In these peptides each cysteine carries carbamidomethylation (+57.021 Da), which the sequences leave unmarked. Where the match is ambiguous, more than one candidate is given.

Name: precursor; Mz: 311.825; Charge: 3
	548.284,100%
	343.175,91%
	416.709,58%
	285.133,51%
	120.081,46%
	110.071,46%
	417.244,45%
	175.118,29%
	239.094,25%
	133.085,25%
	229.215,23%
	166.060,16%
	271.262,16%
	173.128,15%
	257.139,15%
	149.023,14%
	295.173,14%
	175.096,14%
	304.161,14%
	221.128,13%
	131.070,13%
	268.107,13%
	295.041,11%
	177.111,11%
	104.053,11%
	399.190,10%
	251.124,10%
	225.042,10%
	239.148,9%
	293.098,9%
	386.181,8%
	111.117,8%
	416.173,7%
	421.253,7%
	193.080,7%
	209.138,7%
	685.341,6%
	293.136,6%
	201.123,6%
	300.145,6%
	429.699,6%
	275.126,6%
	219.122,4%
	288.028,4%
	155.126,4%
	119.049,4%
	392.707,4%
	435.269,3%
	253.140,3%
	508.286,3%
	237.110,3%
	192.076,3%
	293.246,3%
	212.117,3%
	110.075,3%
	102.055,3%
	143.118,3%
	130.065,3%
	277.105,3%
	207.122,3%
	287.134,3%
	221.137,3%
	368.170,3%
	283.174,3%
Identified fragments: 175.12: y1, 304.16: y2, 417.24: y3, 548.28: y4, 685.34: y5, 343.18: y5^2, 416.71: y6^2, 386.18: b3, 287.13: y2-NH3, 368.17: b3-H2O, 221.13: a2, 257.14: internal-FH-CO, 285.13: internal-FH, 416.17: internal-FHM, 102.06: imm E, 104.05: imm M, 110.07: imm H, 120.08: imm F
Leading candidate: TFHMLER - confident
Modified residues: none
Matched intensity: 59%
Order not shown by the fragments: none

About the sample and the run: Taxonomy: Homo sapiens. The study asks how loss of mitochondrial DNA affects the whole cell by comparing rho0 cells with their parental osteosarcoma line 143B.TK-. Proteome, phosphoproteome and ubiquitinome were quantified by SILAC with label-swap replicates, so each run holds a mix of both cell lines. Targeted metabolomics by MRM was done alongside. Experimental condition: material: cells; strain: 143B.TK- and its rho0 derivative (mixed); method: SILAC labelling, Q Exactive; silac mix: rho0 cells versus parental 143B.TK- cells. Enzyme used for proteolysis: trypsin. Which fragmentation method? HCD.